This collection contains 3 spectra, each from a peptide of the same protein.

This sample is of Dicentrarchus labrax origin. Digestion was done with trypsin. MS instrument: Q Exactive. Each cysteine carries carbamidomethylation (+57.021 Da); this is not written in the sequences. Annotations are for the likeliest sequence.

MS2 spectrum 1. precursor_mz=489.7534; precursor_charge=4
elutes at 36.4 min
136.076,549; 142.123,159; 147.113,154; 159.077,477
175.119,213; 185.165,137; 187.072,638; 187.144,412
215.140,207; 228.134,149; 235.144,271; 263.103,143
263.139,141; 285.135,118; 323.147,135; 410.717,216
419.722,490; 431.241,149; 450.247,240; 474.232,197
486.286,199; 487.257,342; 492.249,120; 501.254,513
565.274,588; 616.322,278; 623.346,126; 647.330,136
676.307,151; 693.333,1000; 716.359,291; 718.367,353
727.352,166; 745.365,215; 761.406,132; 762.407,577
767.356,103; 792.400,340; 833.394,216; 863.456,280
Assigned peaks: y1 +K = 147.113 | y3 +HF = 431.241 | y5 +GQ = 616.322 | y6 +E = 745.365 | b4 = 486.286 | b5 +H = 623.346 | b7(2+) +TN = 419.722 | b8(2+) +Y = 501.254 | y6-H2O = 727.352 | b7-H2O(2+) = 410.717 | b8-H2O(2+) = 492.249 | int(GQH) = 323.147 | immonium Y = 136.076
Rank 1: RVMVHTNYPLEGQHFK
Reliability: very strong, 99%

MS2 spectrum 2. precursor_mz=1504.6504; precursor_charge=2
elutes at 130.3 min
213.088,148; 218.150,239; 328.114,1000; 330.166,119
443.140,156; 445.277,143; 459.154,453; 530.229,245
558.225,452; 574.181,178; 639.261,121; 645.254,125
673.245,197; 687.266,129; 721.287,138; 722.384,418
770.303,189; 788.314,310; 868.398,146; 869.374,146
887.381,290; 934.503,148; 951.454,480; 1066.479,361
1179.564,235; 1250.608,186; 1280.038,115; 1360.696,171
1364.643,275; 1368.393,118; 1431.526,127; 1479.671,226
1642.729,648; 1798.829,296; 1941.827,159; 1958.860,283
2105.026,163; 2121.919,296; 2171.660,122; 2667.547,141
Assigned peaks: y2 +AK = 218.150 | y4 +NL = 445.277 | y6 +NY = 722.384 | y8 +ND = 951.454 | y9 +D = 1066.479 | y10 +L = 1179.564 | y11 +A = 1250.608 | y12 +N = 1364.643 | y13 +D = 1479.671 | y14 +Y = 1642.729 | y16 +GV = 1798.829 | y17 +C = 1958.860 | y18 +Y = 2121.919 | b3 +TLD = 330.166 | b7 = 788.314 | b8 +V = 887.381 | y17-NH3 = 1941.827 | b6-H2O = 639.261 | b7-H2O = 770.303 | b8-H2O = 869.374 | int(DP) = 213.088 | int(DPD) = 328.114 | int(DPDD) = 443.140 | int(PDDM) = 459.154 | int(PDDMV) = 558.225 | int(PDDMVY) = 721.287
Rank 1: TLDPDDMVYCGVYDNALDNDNYNLAK
Reliability: very strong, 99%

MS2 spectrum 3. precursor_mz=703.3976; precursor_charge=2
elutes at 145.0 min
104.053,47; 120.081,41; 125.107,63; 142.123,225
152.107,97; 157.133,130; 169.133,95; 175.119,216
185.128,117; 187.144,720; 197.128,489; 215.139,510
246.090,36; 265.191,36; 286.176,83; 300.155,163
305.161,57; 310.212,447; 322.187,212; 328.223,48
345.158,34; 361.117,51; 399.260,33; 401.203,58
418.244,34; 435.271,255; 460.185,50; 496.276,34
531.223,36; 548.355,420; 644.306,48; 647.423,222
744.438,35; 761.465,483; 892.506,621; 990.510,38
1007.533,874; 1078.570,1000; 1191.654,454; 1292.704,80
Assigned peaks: y1 +R = 175.119 | y2 +F = 322.187 | y3 +L = 435.271 | y4 +L = 548.355 | y5 +V = 647.423 | y6 +N = 761.465 | y7 +M = 892.506 | y8 +D = 1007.533 | y9 +A = 1078.570 | y10 +L = 1191.654 | y11 +T = 1292.704 | b2 +LT = 215.139 | b3 +L = 328.223 | b4 +A = 399.260 | y2-NH3 = 305.161 | y3-NH3 = 418.244 | y6-NH3 = 744.438 | y8-NH3 = 990.510 | b2-H2O = 197.128 | b3-H2O = 310.212 | b5-H2O = 496.276 | a2 = 187.144 | int(LA-CO) = 157.133 | int(LA) = 185.128 | int(MN) = 246.090 | int(TLA) = 286.176 | int(LAD) = 300.155 | int(MNV) = 345.158 | int(DMN) = 361.117 | int(TLAD) = 401.203 | int(DMNV) = 460.185 | immonium M = 104.053 | immonium F = 120.081
Rank 1: LTLADMNVLLFR
Reliability: very strong, 99%

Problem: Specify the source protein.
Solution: Glycogen debranching enzyme (agla, A0A8C4DB78).